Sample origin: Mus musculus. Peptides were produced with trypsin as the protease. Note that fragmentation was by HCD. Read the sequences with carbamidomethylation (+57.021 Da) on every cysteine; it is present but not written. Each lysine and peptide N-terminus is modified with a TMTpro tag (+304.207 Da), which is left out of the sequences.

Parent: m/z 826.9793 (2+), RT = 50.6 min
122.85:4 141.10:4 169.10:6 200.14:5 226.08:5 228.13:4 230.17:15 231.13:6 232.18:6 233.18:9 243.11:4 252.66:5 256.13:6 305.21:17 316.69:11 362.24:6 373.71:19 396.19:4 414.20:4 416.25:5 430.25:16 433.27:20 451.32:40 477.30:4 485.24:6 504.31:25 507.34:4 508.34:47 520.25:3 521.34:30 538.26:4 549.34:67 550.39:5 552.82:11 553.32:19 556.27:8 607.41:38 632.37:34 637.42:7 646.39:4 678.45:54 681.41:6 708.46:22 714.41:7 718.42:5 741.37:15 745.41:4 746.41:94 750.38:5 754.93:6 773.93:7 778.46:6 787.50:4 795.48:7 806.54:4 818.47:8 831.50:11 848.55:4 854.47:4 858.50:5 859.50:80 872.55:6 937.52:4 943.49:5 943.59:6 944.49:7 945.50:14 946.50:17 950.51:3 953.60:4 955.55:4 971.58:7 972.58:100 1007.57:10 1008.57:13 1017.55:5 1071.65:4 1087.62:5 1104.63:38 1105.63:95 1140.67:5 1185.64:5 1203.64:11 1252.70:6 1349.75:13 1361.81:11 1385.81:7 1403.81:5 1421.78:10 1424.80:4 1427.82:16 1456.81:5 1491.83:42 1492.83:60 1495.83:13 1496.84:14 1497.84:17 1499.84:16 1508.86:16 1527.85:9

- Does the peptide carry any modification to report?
  No, nothing to report.

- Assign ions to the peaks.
  y1 at 451.32; y2 at 550.39; y3 at 637.42; y4 at 708.46; y7 at 1007.57; y8 at 1104.63; y8++ at 552.82; b2 at 549.34; b3 at 646.39; b6 at 945.50; a2 at 521.34; precursor-NH3++ at 818.47; tag ion at 305.21

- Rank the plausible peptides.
  PFPPSDASVK
Est. probability: 0.99
Close rivals: n/a

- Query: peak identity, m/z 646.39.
  The peak at m/z 646.39 comes from b3, that is, the first 3 residues (PFP), charge 1+.

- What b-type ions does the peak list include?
  b2, b3 and b6.

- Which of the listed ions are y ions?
  y1, y2, y3, y4, y7 and y8.

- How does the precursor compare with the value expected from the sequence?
  m/z (calc) = 826.9788; error = +0.6 ppm.